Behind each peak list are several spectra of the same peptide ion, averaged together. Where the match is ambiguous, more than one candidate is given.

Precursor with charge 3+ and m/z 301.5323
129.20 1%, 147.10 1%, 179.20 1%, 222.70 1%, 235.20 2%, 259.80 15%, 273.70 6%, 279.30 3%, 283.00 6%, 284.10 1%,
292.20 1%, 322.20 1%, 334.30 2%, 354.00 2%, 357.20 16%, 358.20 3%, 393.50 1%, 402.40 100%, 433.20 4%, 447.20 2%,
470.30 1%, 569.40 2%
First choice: VPHVLPLK
ID confidence: 0.99
Not ruled out: n/a
PTMs: none
Molecular formula: C44H75N11O9
Monoisotopic mass: 901.5749 Da
Matched intensity: 78%
Source protein: Sulfite reductase [NADPH] subunit beta (sir1, Q1K9C2)
Position in protein: 58-65
Species: Schizosaccharomyces pombe
Order not shown by the fragments: P6-K8
Fragment matches: 357.20 (y3), 470.30 (y4), 569.40 (y5), 354.00 (y6^2+), 402.40 (y7^2+), 334.30 (b3), 433.20 (b4), 273.70 (b5^2+), 358.20 (y3 isotope)

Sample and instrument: Taxonomy: Schizosaccharomyces pombe. Fragmentation used: CID. Fragments were measured at unit resolution, so match them within 0.5 m/z.